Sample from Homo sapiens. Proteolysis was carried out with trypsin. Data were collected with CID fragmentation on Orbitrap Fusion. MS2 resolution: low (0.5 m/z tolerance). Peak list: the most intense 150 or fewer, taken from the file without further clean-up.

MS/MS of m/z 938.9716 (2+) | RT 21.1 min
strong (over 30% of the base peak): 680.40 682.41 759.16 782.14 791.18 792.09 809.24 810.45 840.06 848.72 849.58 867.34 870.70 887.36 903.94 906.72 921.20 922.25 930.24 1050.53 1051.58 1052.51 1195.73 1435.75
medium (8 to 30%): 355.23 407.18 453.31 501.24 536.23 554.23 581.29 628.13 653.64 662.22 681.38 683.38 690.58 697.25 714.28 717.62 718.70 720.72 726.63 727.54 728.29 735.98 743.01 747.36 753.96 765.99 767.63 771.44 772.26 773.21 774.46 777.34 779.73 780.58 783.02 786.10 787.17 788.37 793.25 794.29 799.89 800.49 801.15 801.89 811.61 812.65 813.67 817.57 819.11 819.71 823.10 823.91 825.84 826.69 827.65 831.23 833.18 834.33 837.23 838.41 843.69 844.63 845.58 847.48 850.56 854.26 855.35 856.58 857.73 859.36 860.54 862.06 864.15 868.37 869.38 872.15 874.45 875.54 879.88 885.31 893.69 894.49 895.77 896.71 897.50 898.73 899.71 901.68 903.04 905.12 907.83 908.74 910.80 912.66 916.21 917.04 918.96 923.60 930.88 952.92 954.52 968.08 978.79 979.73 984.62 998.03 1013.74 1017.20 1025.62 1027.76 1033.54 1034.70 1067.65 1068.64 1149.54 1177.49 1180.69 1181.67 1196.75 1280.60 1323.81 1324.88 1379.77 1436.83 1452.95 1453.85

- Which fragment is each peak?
  y4: 554.23
y5: 682.41
y7: 923.60
y8: 1051.58
y9: 1180.69
b3: 355.23
b8: 954.52
b9: 1067.65
b10: 1195.73
b11: 1323.81
b12: 1452.95
b13^2: 791.18
b14^2: 848.72
b4-NH3: 453.31
b5-NH3: 581.29
b6-NH3: 680.40
precursor-H2O^2: 930.24
b6-NH3 iso1: 681.38
y5 iso1: 683.38
y8 iso1: 1052.51
b9 iso1: 1068.64
y9 iso1: 1181.67
b10 iso1: 1196.75
b11 iso1: 1324.88

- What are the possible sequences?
  QLLDQVEQIQKEQDY, 99%